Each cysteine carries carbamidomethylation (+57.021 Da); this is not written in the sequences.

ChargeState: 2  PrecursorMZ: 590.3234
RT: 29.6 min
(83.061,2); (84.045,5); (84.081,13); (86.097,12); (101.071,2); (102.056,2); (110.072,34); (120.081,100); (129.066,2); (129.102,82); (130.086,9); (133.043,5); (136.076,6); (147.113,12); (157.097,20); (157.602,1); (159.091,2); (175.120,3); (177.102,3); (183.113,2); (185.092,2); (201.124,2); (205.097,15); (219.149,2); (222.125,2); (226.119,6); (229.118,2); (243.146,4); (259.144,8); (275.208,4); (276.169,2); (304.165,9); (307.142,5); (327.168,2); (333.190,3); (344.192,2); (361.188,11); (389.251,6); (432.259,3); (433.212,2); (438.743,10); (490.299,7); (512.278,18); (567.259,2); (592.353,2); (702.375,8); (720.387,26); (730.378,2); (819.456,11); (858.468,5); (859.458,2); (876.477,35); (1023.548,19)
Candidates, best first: {"GVFGVETTNKK": "very strong, 99%"}
Modifications: none
Formula: C52H86N14O17
Calculated mass: 1178.6295 Da
Precursor error: +2.3 ppm
Explained intensity: 80%
Backbone bonds with an ion: 8 of 10
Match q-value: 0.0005
Organism: Dreissena polymorpha
Neutral mass: 1178.632 Da
Stretches of unproven order: G1-V2, E6-T7
Assigned peaks:
F immonium 120.081
a2 129.102
y8 876.477
y6 720.387
b2 157.097
y9 1023.548
y9^2 512.278
int(FG) 205.097
K-NH3 immonium 84.081
y1 147.113
y7 819.456
b4 361.188
y8^2 438.743
b3 304.165
y1-NH3 130.086
y6-H2O 702.375
y4 490.299
y3 389.251
E-H2O immonium 84.045
y8-H2O 858.468
int(NK) 243.146
y2 275.208
a4 333.190
int(FG-CO) 177.102
y8-NH3 859.458
a3 276.169
int(VE-CO) 201.124
int(VE) 229.118
E immonium 102.056
int(TNK) 344.192

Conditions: Sample origin: Dreissena polymorpha. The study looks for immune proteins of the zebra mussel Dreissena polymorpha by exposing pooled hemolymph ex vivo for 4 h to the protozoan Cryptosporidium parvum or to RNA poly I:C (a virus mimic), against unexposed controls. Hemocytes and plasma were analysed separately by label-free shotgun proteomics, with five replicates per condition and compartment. Enzymatic digestion was performed using trypsin. Run on Q Exactive HF.